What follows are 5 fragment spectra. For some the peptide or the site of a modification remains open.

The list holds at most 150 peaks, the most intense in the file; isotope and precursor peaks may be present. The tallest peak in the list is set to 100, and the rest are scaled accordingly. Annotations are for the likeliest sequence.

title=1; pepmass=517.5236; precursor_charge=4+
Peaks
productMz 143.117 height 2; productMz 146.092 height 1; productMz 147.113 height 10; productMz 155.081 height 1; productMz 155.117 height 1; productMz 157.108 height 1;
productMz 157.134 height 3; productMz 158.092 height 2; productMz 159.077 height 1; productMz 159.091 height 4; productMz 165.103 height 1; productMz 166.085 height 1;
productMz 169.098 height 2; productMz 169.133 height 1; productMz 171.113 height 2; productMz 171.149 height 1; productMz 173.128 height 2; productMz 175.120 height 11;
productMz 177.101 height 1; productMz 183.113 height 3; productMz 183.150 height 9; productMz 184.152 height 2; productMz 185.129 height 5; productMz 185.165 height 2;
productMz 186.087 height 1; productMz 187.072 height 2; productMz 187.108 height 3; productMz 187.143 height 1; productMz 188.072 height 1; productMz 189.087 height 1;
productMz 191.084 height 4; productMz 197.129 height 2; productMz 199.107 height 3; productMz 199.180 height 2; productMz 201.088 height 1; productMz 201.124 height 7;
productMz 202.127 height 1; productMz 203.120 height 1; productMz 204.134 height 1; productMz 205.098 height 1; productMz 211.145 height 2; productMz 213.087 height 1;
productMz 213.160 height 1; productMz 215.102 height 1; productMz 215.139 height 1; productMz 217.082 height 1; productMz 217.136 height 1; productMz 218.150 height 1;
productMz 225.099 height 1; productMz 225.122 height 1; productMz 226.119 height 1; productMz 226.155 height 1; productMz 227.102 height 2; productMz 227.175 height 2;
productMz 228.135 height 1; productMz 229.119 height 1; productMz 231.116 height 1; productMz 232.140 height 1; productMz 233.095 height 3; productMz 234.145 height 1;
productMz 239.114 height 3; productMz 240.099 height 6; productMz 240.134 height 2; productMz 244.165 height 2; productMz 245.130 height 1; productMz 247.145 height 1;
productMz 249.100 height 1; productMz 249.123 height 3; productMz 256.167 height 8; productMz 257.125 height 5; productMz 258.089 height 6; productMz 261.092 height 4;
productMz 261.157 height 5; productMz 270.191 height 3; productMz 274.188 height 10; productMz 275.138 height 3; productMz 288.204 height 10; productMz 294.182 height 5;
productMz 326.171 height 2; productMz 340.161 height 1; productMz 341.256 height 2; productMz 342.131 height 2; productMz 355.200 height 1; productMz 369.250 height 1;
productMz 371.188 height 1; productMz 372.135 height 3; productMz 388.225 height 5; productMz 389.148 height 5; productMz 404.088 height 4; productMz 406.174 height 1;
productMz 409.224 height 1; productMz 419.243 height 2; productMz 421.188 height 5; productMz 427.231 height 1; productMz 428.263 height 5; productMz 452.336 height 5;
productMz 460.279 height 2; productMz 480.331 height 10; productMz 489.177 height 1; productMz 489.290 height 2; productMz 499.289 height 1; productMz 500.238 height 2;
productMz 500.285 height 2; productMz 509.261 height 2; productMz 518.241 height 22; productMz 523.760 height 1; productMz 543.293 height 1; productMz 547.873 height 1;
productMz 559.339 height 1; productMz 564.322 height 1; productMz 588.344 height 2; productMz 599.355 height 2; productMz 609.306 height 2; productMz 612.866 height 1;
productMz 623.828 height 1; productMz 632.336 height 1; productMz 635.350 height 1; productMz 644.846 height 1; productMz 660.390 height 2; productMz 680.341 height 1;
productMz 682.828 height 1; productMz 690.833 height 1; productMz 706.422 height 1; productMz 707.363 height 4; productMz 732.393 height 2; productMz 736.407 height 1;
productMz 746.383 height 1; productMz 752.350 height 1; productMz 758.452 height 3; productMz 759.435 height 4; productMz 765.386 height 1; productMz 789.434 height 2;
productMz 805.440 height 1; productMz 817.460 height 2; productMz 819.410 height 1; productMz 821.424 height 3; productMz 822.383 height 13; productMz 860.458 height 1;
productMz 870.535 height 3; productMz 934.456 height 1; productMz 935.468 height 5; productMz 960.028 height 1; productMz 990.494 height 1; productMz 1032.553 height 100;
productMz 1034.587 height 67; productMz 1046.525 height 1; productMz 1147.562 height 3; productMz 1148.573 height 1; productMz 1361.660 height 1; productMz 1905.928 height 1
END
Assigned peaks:
ion	m/z
y1	175.120
y2	274.188
y5	632.336
y7	860.458
y9	1046.525
y9 2+	523.760
y10	1147.562
y12	1361.660
b2	270.191
b4	480.331
b6	706.422
y1-H2O	157.108
y1-NH3	158.092
y4-NH3	500.285
a4	452.336
y10 isotope	1148.573
Candidates, best first:
1) RLPIPEDVTGEEVDKDVR - good, 90%
Calculated mass: 2066.0644 Da
Measured neutral mass: 2066.065 Da

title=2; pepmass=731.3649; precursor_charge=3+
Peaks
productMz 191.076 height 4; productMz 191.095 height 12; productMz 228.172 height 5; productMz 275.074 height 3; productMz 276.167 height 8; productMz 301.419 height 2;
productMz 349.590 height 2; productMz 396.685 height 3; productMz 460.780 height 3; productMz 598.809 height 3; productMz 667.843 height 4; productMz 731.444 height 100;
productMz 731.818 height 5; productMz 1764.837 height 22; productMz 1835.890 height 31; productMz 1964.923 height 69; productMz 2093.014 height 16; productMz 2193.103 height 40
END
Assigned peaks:
ion	m/z
y13 2+	598.809
y19	1764.837
y20	1835.890
y21	1964.923
y22	2093.014
b2	228.172
Candidates, best first:
1) VKEAGGSETHGSGGAPTGSRPPR - tentative, 60%
Measured neutral mass: 2191.073 Da

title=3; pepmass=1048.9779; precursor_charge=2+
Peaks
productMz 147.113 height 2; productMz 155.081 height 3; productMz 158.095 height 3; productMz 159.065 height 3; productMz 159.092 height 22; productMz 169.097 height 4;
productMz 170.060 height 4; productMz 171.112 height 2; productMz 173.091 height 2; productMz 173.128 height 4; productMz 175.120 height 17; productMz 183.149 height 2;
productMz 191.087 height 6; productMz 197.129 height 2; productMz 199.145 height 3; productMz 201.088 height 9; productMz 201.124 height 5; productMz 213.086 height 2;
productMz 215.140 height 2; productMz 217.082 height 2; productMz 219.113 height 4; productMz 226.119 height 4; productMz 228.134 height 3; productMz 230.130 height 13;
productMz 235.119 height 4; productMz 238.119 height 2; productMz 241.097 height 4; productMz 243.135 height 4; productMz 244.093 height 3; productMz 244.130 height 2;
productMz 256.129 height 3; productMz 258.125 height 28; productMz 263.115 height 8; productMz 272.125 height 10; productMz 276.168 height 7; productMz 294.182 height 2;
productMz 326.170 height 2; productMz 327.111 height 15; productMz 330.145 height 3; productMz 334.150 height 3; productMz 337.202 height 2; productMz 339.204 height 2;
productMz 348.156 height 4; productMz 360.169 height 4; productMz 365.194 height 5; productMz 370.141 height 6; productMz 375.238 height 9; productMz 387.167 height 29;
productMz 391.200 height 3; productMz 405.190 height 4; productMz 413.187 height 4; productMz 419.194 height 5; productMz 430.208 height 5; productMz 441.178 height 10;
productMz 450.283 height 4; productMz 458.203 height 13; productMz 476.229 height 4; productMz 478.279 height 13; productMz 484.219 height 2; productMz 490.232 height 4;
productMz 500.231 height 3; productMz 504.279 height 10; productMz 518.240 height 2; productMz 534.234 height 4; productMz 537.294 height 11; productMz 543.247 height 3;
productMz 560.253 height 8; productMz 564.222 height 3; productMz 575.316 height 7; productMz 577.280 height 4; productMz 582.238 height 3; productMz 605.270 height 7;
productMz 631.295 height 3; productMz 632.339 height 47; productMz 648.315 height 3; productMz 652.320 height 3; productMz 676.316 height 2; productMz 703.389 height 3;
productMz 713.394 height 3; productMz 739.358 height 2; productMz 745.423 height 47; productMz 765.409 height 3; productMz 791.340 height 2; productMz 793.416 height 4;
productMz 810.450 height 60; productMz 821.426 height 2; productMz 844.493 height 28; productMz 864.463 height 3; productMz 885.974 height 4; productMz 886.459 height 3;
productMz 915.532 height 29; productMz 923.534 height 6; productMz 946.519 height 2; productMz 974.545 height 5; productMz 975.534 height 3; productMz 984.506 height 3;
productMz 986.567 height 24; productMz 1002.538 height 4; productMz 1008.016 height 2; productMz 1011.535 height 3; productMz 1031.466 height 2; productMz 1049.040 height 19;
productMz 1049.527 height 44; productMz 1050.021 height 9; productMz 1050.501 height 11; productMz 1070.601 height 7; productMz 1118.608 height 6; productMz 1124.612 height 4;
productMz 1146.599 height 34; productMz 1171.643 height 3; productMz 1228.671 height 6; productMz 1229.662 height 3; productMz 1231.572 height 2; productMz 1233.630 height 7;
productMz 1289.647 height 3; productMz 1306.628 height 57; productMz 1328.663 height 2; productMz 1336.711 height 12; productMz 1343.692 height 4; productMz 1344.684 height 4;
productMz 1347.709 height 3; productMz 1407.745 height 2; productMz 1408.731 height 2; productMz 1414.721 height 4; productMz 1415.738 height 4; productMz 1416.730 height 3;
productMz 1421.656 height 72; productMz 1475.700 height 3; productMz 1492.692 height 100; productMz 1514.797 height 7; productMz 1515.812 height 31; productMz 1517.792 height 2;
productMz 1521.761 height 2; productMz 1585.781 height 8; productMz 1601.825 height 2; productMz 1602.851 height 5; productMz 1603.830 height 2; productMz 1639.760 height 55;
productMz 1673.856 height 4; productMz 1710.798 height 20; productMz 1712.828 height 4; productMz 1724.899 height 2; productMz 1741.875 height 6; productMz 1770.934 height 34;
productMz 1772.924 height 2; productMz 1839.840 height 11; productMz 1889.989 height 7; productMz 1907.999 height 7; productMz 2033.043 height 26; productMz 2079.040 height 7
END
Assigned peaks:
ion	m/z
y1	175.120
y2	276.168
y3	375.238
y4	504.279
y5	575.316
y6	632.339
y7	745.423
y8	844.493
y9	915.532
y10	986.567
y11	1146.599
y12	1306.628
y13	1421.656
y14	1492.692
y15	1639.760
y16	1710.798
y17	1839.840
b2	258.125
b3	387.167
b4	458.203
b5	605.270
b6	676.316
b7	791.340
y1-NH3	158.095
a2	230.130
a4	430.208
a5	577.280
a6	648.315
internal-AV	171.112
internal-AE-CO	173.091
internal-VT-CO	173.128
internal-AE	201.088
internal-VT	201.124
internal-AF	219.113
internal-AEA	272.125
internal-EAF-H2O	330.145
internal-EAF	348.156
internal-AEAF	419.194
Imm-W	159.092
Candidates, best first:
1) WAEAFADC[Carbamidomethyl]C[Carbamidomethyl]AAVLGAEVTR - firm, 99%
Calculated mass: 2095.9455 Da
Measured neutral mass: 2095.941 Da

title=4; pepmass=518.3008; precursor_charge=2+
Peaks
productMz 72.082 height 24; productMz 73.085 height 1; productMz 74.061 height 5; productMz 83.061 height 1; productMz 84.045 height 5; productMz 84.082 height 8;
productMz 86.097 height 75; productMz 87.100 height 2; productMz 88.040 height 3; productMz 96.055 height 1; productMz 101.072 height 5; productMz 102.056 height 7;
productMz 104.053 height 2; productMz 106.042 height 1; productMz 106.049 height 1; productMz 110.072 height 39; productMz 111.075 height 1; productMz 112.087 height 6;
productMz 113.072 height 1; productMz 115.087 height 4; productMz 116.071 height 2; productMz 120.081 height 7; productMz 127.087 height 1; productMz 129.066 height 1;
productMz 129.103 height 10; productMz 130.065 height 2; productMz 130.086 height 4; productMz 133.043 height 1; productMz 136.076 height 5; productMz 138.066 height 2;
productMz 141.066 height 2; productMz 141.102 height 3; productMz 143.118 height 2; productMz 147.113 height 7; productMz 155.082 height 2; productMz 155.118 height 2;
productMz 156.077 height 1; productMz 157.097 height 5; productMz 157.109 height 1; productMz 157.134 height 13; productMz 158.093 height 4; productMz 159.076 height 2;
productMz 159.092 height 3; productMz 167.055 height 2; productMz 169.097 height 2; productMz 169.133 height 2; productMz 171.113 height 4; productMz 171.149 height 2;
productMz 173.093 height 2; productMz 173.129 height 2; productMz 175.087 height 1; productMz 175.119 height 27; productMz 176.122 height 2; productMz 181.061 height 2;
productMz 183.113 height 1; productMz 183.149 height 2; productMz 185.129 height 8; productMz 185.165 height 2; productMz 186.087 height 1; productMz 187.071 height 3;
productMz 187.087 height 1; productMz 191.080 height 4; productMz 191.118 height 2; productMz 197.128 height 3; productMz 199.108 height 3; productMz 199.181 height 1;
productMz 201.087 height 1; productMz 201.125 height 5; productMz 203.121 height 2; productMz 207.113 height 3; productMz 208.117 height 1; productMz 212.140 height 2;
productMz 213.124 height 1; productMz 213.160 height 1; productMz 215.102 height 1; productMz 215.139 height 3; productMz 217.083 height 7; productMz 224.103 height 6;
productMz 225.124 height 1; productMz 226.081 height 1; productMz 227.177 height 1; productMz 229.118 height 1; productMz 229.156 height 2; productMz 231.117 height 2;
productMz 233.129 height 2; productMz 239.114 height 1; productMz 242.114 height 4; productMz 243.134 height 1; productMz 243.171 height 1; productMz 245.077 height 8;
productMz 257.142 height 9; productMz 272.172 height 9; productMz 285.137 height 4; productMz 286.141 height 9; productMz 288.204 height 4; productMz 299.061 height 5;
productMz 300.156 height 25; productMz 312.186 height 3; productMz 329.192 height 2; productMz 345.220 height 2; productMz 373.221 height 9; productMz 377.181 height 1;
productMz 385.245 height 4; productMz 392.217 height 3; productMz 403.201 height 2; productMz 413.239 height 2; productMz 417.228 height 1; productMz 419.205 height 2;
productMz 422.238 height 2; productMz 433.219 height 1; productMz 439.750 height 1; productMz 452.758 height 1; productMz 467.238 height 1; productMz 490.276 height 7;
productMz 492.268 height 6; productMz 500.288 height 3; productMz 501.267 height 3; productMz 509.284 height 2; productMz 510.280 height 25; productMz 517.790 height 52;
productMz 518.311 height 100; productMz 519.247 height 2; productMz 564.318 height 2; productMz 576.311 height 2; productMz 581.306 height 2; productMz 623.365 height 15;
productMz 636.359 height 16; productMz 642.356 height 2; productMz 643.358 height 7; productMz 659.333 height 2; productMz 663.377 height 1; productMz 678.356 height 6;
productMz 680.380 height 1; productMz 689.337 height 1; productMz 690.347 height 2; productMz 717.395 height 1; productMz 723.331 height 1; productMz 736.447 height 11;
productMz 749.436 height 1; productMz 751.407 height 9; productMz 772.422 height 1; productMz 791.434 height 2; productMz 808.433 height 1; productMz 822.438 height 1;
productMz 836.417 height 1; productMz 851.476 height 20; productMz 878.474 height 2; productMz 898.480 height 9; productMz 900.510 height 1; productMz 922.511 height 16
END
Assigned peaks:
ion	m/z
y1	175.119
y2	272.172
y3	373.221
y4	510.280
y5	623.365
y5 2+	312.186
y6	736.447
y7	851.476
y8	922.511
b2	185.129
b3	300.156
b4	413.239
y1-H2O	157.109
y1-NH3	158.093
y4-H2O	492.268
y8-H2O 2+	452.758
b8-H2O 2+	422.238
a2	157.134
a4	385.245
internal-AD-CO	159.076
internal-TP-CO	171.113
internal-AD	187.071
internal-TP	199.108
internal-LL-CO	199.181
internal-DL-CO	201.125
internal-LL	227.177
internal-DL	229.118
internal-HT	239.114
Imm-T	74.061
Imm-L/I	86.097
Imm-D	88.040
Imm-H	110.072
Imm-R-NH3	112.087
Imm-L/I isotope	87.100
Imm-H isotope	111.075
y1 isotope	176.122
Candidates, best first:
1) LADLLHTPR - firm, 99%
Calculated mass: 1034.5873 Da
Measured neutral mass: 1034.587 Da

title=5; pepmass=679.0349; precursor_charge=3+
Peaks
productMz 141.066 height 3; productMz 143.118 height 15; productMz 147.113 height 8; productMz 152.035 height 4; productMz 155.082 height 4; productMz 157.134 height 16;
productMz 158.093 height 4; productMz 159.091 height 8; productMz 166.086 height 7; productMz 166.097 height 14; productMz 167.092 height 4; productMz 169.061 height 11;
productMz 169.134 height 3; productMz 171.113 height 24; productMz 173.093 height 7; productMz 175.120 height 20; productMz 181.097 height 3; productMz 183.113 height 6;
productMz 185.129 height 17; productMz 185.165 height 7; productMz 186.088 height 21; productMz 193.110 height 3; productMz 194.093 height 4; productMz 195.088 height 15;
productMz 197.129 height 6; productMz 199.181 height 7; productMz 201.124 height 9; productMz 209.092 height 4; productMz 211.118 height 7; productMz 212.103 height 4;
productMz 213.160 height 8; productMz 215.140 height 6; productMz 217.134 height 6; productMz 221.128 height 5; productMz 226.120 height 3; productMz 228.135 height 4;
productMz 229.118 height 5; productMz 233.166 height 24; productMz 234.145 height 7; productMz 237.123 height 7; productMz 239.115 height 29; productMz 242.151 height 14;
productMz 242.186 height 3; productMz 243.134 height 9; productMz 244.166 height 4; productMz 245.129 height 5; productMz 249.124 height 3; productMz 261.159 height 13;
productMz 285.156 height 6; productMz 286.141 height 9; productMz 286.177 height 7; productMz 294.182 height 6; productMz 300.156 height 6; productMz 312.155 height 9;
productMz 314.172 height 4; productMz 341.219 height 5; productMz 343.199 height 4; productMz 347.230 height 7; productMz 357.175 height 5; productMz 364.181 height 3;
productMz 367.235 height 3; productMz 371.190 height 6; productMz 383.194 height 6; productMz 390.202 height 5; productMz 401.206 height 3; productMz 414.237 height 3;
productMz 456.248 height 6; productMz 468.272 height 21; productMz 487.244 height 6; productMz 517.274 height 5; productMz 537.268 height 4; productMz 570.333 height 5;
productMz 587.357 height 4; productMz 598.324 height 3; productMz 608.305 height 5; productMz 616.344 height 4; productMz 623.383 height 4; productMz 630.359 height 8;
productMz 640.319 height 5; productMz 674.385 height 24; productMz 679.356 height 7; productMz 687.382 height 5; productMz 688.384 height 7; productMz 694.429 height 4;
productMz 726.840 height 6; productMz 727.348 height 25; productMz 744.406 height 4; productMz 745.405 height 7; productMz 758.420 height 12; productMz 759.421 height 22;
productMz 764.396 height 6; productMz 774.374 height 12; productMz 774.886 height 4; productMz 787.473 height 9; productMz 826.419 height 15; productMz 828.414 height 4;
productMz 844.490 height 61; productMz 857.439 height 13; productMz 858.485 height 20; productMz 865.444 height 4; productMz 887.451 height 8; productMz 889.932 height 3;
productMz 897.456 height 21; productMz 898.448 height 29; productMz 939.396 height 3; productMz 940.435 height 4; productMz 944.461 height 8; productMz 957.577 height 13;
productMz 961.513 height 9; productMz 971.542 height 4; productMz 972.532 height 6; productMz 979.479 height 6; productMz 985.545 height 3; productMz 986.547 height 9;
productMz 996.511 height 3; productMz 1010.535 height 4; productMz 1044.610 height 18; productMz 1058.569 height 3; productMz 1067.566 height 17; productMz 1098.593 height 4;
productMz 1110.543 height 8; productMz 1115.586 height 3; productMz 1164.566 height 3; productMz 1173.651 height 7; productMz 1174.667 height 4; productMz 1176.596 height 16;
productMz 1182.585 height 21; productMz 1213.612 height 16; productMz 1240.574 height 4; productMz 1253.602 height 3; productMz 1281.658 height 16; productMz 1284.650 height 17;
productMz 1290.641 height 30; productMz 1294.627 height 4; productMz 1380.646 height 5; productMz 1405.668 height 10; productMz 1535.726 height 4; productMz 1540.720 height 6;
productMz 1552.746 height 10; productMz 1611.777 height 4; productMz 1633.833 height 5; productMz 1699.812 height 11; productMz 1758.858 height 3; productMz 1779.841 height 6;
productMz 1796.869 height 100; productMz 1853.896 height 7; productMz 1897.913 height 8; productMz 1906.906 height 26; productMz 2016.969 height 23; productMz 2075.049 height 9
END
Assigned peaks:
ion	m/z
y1	175.120
y4	468.272
y6	640.319
y7	727.348
y7 2+	364.181
y8	826.419
y9	897.456
y10	1010.535
y11	1067.566
y12	1182.585
y13	1281.658
b2	171.113
b3	242.151
b4	343.199
y1-NH3	158.093
a2	143.118
Candidates, best first:
1) VAATGLAGLVDGIAVSGDHGVR - firm, 99%
Calculated mass: 2034.0858 Da
Measured neutral mass: 2034.083 Da

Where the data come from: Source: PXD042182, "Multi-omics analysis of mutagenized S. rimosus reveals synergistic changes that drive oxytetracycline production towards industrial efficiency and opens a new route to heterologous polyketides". Derived from Streptomyces rimosus subsp. rimosus. Multi-omics comparison of wild-type Streptomyces rimosus with a classical-mutagenesis oxytetracycline hyperproducer, and a derivative in which the oxytetracycline cluster was deleted, grown in mannitol minimal medium. Label-free proteomes were taken during the oxytetracycline production phase (24 h) in biological triplicates. The runs here are MaxQuant peak-list partitions that each contain spectra from all samples. The enzyme used for digestion was trypsin. Source instrument: Q Exactive HF. Where isotope peaks gave a fragment's charge, it was converted to its singly charged m/z.